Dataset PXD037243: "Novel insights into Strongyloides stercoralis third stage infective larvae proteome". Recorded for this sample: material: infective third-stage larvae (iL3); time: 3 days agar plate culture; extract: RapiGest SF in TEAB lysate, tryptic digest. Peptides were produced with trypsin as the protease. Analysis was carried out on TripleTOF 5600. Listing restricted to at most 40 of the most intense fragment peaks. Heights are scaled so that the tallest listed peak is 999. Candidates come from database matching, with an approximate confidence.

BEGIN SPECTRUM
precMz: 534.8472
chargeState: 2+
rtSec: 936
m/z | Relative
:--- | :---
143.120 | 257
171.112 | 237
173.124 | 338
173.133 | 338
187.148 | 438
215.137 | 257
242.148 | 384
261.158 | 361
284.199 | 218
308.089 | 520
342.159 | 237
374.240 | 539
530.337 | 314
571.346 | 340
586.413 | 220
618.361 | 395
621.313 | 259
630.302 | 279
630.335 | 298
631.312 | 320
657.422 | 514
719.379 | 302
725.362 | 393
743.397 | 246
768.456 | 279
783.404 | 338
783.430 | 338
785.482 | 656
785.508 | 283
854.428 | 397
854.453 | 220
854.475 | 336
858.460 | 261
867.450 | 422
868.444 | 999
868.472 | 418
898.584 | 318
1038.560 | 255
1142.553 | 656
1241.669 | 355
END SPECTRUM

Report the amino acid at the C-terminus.
Lysine, written K.

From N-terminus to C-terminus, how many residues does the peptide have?
10 residues in total.

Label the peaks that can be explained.
| m/z | ion |
|---|---|
| 261.158 | y(2) +NK |
| 374.240 | y(3) +I |
| 657.422 | y(6) +AIV |
| 785.482 | y(7) +Q |
| 898.584 | y(8) +L |
| 171.112 | b(2) +GL |
| 284.199 | b(3) +L |
| 768.456 | y(7)-NH3 |
| 143.120 | a(2) |

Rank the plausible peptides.
GLLQAIVINK [99%]